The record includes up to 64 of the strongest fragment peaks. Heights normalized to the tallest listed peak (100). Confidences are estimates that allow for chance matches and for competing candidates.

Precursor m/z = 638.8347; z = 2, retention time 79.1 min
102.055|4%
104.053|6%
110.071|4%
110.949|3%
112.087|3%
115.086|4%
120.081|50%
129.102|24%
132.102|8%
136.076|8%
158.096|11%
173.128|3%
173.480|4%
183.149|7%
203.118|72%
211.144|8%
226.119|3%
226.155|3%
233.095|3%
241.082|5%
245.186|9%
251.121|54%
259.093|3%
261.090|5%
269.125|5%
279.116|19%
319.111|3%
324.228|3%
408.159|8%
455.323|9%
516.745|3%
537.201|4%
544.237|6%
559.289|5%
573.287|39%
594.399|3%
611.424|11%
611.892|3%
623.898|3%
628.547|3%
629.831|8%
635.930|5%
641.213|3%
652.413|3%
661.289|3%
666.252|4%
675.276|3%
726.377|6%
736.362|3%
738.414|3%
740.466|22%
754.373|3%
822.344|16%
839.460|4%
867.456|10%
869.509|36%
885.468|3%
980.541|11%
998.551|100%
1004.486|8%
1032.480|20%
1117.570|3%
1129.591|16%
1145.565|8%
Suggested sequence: FMEEERPLLL
Estimated probability: 99%
Other possibilities: n/a
Modifications: none | Monoisotopic mass: 1275.6533 Da | Share of listed intensity explained: 71% | Cleavages seen: 8 of 9 | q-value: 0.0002 | Organism: Homo sapiens | Observed mass: 1275.655 Da
Fragment assignments: 102.055 (immonium E); 104.053 (immonium M); 112.087 (immonium R-NH3); 120.081 (immonium F); 132.102 (y1+); 183.149 (internal PL-CO); 211.144 (internal PL); 233.095 (internal ME-CO); 241.082 (internal EE-H2O); 245.186 (y2+); 251.121 (a2+); 259.093 (internal EE); 261.090 (internal ME); 279.116 (b2+); 324.228 (internal PLL); 408.159 (b3+); 455.323 (y4+); 516.745 (b8++); 537.201 (b4+); 544.237 (internal EEER); 573.287 (b9++); 594.399 (y5-NH3+); 611.424 (y5+); 629.831 (precursor-H2O++); 740.466 (y6+); 822.344 (b6+); 869.509 (y7+); 980.541 (y8-H2O+); 998.551 (y8+); 1004.486 (a8+); 1032.480 (b8+); 1117.570 (a9+); 1129.591 (y9+); 1145.565 (b9+)

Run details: Sample from Homo sapiens. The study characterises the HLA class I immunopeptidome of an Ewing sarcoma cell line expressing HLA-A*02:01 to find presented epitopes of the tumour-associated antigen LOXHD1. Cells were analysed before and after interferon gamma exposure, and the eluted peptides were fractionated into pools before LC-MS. HLA-I complexes from SK-N-MC/HLA-A*02:01 cells were immunoprecipitated (bb7.2 then w6/32) and acid-eluted. Peptides were fractionated on monolithic C18 RP-HPLC into pools, then analysed label-free on an Orbitrap Fusion. Experimental condition: run type: fraction series; strain: SK-N-MC expressing HLA-A*02:01; material: cells; health: Ewing sarcoma; treatment: interferon gamma; dose: 100 IU/mL; time: 24 h; extract: HLA class I peptides (bb7.2 immunoprecipitation); fraction: 9. Protease treatment was omitted before the peptides were measured. Fragmentation: HCD; instrument: Orbitrap Fusion.